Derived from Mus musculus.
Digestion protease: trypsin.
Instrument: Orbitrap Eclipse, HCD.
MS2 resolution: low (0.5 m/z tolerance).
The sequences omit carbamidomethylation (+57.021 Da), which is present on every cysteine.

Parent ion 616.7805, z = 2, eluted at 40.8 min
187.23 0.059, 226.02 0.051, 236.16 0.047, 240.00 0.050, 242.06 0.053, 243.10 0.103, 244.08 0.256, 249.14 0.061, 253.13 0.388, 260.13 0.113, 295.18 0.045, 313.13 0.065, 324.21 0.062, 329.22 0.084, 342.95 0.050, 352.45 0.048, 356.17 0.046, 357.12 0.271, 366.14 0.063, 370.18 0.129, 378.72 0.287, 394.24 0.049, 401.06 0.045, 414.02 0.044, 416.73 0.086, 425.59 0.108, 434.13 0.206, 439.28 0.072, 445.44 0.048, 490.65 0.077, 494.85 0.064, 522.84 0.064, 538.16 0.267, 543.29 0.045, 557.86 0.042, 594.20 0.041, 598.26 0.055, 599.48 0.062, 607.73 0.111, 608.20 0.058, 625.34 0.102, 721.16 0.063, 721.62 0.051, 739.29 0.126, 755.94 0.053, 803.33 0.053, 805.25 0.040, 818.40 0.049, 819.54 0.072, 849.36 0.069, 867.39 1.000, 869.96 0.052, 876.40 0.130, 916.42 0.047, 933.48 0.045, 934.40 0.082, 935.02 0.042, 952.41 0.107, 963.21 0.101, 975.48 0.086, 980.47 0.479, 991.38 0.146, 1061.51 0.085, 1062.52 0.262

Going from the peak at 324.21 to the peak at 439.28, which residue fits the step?
The residue mass of aspartate (D) is 115.03, which matches the gap of 115.07.

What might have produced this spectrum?
* DHADVSNQLYA (very strong)

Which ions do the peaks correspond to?
253.13 y2 or b2, 324.21 b3, 366.14 y3, 370.18 b7(2+), 439.28 b4, 538.16 b5, 607.73 parent-H2O(2+), 625.34 b6, 739.29 b7, 849.36 b8-H2O, 867.39 b8, 980.47 y9

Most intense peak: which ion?
You are looking at b8 at m/z 867.39, which corresponds to the first 8 residues (DHADVSNQ), charge 1+.